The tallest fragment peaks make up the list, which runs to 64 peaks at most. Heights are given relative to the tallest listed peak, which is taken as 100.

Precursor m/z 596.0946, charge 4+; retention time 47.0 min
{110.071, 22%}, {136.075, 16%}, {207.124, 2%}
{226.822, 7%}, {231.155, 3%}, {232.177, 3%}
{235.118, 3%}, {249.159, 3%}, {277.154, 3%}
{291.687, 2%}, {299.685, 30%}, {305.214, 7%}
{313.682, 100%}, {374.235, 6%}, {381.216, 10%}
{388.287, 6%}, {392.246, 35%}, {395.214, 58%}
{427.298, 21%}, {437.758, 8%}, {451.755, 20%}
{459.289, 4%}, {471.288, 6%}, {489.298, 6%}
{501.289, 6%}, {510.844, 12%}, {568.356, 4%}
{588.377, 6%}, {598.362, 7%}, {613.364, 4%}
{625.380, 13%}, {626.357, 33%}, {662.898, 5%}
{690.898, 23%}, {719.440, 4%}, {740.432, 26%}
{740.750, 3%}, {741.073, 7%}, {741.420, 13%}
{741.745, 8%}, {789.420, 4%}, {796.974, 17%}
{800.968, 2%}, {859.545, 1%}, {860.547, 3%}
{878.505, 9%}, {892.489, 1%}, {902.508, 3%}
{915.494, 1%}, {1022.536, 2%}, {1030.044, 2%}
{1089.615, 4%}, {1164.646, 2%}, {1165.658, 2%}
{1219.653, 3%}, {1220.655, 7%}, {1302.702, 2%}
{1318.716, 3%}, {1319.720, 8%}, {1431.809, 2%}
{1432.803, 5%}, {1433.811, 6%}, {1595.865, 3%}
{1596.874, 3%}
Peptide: [+304.2071]-SPHYIVMNDK[+304.2071]K[+304.2071]H
Confidence in the match: almost certain
Alternatives: n/a
PTMs: a TMTpro tag on the N-terminus, a TMTpro tag on K10 and a TMTpro tag on K11
Precursor error: -0.6 ppm
Fragment ions:
588.377,y2
510.844,y3(2+)
568.356,y4(2+)
625.380,y5(2+)
690.898,y6(2+)
740.432,y7(2+)
796.974,y8(2+)
878.505,y9(2+)
392.246,b1
489.298,b2
626.357,b3
313.682,b3(2+)
789.420,b4
395.214,b4(2+)
902.508,b5
451.755,b5(2+)
501.289,b6(2+)
471.288,b2-H2O
598.362,a3
207.124,internal PH-CO
235.118,internal PH
249.159,internal YI-CO
277.154,internal YI
110.071,imm(H)
136.075,imm(Y)
305.214,cleaved tag

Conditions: Digestion: trypsin. The instrument in this experiment was Orbitrap Fusion Lumos.